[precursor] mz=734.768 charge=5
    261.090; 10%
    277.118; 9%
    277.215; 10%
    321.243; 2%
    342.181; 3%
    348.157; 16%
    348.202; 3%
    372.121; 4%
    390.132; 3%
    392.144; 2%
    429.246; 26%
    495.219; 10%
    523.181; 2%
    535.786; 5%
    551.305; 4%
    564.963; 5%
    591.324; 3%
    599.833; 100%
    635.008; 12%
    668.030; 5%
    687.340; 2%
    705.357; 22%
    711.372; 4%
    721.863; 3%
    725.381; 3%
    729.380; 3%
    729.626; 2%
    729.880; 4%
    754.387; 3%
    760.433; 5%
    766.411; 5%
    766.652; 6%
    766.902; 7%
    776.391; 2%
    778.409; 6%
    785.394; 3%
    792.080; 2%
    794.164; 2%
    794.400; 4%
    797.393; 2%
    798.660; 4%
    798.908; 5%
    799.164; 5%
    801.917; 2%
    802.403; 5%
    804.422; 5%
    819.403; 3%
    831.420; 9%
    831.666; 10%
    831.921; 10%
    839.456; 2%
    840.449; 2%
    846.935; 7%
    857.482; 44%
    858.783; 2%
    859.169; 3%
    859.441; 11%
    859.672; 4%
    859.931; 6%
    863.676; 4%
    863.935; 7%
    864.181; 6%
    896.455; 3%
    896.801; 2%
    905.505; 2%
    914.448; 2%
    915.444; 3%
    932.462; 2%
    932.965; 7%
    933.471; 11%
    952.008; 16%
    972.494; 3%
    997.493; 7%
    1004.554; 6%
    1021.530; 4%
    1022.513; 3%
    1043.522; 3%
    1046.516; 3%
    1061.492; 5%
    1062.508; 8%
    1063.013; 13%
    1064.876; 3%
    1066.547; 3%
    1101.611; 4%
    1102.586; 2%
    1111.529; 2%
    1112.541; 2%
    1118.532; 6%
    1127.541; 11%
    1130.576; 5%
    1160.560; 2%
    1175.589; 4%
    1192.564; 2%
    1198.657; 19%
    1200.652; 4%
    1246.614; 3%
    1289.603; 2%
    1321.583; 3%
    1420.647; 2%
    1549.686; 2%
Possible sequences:
#1 AFEMEFDLDKALEEVPIHIEDPPFPSLRQEK (confidence 0.99)
PTMs: none
Molecular formula: C167H253N39O52S
Calculated mass: 3668.8073 Da
Bonds covered: 13 of 30
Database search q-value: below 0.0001
Interpreted peaks:
* 760.433 = y6
* 857.482 = y7
* 429.246 = y7^2
* 1004.554 = y8
* 1101.611 = y9
* 551.305 = y9^2
* 1198.657 = y10
* 599.833 = y10^2
* 721.863 = y12^2
* 778.409 = y13^2
* 846.935 = y14^2
* 564.963 = y14^3
* 952.008 = y16^2
* 635.008 = y16^3
* 668.030 = y17^3
* 1130.576 = y19^2
* 1021.530 = y26^3
* 348.157 = b3
* 840.449 = y7-17
* 591.324 = y10-17^2
* 261.090 = internal EM
* 277.118 = internal FE
* 342.181 = internal PPF
* 348.202 = internal PIH
* 372.121 = internal EME-18
* 390.132 = internal EME
* 392.144 = internal EFD
* 495.219 = internal HIED
* 523.181 = internal MEFD
* 705.357 = internal PIHIED

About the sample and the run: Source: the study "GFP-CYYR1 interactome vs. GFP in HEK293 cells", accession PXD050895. Organism(s): Homo sapiens. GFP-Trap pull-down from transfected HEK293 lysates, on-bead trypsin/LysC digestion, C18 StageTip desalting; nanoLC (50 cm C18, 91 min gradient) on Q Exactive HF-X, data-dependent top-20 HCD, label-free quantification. Sample details: strain: HEK293; material: cell lysate; extract: GFP-Trap affinity pull-down. The digestion used trypsin. Recorded with HCD fragmentation (instrument: Q Exactive HF-X).